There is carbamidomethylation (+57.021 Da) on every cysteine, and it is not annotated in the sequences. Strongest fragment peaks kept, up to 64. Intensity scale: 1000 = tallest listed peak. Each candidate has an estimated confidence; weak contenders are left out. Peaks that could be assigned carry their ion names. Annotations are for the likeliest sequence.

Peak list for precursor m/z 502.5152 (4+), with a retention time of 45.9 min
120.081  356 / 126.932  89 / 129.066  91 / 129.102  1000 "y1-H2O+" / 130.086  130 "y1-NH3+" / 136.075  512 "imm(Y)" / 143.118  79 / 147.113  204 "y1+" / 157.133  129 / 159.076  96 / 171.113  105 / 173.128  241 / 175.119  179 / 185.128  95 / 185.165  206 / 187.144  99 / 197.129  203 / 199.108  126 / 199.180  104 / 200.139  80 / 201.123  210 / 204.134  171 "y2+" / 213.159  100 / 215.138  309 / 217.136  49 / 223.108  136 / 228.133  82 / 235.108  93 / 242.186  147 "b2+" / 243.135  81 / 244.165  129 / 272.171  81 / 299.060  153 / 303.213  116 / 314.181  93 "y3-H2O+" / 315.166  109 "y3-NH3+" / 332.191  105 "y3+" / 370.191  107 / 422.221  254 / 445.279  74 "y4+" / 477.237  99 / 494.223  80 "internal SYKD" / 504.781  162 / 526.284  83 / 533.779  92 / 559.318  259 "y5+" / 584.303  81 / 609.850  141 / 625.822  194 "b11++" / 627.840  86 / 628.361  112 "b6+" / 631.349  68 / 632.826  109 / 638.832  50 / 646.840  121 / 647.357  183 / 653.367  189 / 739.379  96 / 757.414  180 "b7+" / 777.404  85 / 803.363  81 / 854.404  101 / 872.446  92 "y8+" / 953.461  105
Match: LKIASDESYKDPTNLQGK
Match probability: 0.99
Mods: none; Formula: C87H143N23O31; Monoisotopic mass: 2006.0320 Da; Error: -0.2 ppm; Matched intensity: 36%; Cleavages seen: 10 of 17; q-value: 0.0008; Observed mass: 2006.032 Da

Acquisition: The protease used was trypsin. Ion dissociation was performed by HCD.